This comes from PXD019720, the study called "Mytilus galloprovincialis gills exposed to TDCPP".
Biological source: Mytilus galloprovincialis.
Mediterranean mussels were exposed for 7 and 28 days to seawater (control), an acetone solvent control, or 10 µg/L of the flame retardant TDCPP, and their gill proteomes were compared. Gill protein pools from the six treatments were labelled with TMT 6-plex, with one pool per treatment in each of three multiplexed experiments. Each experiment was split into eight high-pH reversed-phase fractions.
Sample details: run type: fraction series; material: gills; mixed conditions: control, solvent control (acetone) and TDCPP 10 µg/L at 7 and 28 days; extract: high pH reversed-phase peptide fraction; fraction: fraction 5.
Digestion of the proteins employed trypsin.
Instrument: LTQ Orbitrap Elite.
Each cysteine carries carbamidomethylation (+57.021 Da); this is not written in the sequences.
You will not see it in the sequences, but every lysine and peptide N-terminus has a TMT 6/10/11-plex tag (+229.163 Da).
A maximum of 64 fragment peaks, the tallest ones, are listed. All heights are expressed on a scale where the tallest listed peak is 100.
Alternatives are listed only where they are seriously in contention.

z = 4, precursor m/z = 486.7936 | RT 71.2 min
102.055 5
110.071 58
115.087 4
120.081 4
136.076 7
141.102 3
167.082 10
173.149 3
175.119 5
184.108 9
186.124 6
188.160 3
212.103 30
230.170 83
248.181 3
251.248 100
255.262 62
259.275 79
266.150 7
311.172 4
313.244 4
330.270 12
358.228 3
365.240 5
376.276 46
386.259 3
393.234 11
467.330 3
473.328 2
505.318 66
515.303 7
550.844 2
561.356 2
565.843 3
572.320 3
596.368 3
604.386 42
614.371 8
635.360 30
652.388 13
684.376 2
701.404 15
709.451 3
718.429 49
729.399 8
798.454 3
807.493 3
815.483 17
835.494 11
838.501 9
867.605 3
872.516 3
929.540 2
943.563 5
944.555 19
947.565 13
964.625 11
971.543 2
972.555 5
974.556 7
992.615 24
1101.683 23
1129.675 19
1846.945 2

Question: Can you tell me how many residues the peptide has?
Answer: Peptide length = 10 residues.

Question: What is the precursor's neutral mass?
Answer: First m/z − 1.00728, then × 4: 1943.145 Da.

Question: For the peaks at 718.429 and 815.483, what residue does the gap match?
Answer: It works out to 97.054, which fits proline (P) (residue mass 97.053).

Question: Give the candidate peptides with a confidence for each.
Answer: YLEKHPNVEK [secure, 99%]

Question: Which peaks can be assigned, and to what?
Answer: immonium E = 102.055, immonium H = 110.071, immonium Y = 136.076, intact tag = 230.170, int PNV = 311.172, a1+ = 365.240, y1+ = 376.276, b1+ = 393.234, y2+ = 505.318, y3+ = 604.386, b3+ = 635.360, y4-NH3+ = 701.404, y4+ = 718.429, y5-NH3+ = 798.454, y5+ = 815.483, a4+ = 964.625, b4+ = 992.615, a5+ = 1101.683, b5+ = 1129.675

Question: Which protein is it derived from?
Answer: cystathionine gamma-lyase (AM593_02859, A0A3L5TR45), residues 214 to 223.